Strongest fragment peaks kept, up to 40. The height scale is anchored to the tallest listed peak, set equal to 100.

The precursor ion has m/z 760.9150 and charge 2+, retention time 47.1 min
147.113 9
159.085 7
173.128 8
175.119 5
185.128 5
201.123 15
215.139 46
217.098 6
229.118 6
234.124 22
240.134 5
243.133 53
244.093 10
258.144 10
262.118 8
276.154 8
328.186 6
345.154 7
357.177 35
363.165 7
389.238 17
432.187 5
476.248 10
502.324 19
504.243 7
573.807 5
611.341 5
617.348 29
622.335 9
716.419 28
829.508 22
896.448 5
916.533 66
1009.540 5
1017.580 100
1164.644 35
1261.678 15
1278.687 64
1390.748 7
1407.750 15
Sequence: IENFTSLVDLLEK
Estimated confidence: confident
Calculated monoisotopic mass: 1519.8134 Da; Matched intensity: 91%; Bonds covered: 12 of 12; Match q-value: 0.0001; Neutral mass: 1519.815 Da; Residues the ladder does not order: none
Explained peaks:
y9 1017.580
y8 916.533
y11 1278.687
b2 243.133
a2 215.139
b3 357.177
y10 1164.644
y5 617.348
y6 716.419
y7 829.508
internal-NF-CO 234.124
y4 502.324
y3 389.238
internal-SL 201.123
y12 1407.750
y11-NH3 1261.678
a4 476.248
internal-EN 244.093
y2-H2O 258.144
y1 147.113
internal-NF 262.118
internal-SL-CO 173.128
y2 276.154
internal-NFT 363.165
internal-NFT-H2O 345.154
b4 504.243
internal-DL 229.118
internal-LVD 328.186

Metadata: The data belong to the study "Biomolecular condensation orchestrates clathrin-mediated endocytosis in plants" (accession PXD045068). Sample species: Arabidopsis thaliana. The study asks how the disordered TPLATE complex subunits AtEH1 and AtEH2 drive biomolecular condensation during clathrin-mediated endocytosis in plants. Proximity labelling with AtEH1 fused to TurboID in Arabidopsis cell suspension cultures identified proximal proteins, compared against a large set of TurboID experiments with unrelated baits. Experimental condition: strain: PSB-D; material: cell suspension culture. Protein cleavage by trypsin. Analysis was carried out on Q Exactive.